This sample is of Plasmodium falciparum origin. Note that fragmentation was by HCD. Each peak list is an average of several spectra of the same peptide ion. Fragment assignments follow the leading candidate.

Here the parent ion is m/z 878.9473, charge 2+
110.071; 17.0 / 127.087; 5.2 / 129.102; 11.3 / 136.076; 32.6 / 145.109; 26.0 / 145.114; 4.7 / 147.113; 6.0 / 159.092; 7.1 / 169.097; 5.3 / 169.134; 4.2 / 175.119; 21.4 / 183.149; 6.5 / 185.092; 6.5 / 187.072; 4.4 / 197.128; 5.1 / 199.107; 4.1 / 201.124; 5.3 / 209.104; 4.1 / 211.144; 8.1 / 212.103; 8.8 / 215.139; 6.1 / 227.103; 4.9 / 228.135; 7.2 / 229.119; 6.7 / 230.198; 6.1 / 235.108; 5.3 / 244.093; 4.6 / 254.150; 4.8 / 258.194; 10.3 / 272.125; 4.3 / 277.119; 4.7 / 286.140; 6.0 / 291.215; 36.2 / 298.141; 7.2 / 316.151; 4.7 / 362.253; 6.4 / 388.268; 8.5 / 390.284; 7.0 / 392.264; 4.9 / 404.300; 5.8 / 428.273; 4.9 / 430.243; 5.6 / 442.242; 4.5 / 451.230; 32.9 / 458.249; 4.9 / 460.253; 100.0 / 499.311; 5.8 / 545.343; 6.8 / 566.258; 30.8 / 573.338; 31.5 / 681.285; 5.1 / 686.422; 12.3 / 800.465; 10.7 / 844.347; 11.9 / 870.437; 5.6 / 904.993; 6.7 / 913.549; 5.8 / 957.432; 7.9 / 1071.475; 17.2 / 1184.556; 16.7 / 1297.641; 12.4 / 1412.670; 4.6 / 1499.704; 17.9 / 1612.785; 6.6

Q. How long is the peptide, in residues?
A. 13 residues long.

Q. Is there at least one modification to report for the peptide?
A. Yes. What should be reported: an iTRAQ 4-plex tag on the N-terminus.

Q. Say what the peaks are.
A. 175.119: y1 +R, 451.230: y3 +FE, 566.258: y4 +D, 681.285: y5 +D, 844.347: y6 +Y, 957.432: y7 +L, 1071.475: y8 +N, 1184.556: y9 +L, 1297.641: y10 +I, 1412.670: y11 +D, 1499.704: y12 +S, 258.194: b1 +(+144.10)-I, 460.253: b3 +SD, 573.338: b4 +I, 686.422: b5 +L, 800.465: b6 +N, 913.549: b7 +L, 442.242: b3-18, 230.198: a1, 545.343: a4, 870.437: precursor-17(2+), 201.124: int DI-28, 228.135: int LN, 229.119: int DI, 277.119: int FE, 298.141: int SDI-18, 316.151: int SDI, 136.076: Y immonium, 145.109: cleaved tag

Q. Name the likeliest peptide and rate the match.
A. (+144.10)-ISDILNLYDDFER 99%

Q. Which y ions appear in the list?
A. y1, y3, y4, y5, y6, y7, y8, y9, y10, y11 and y12.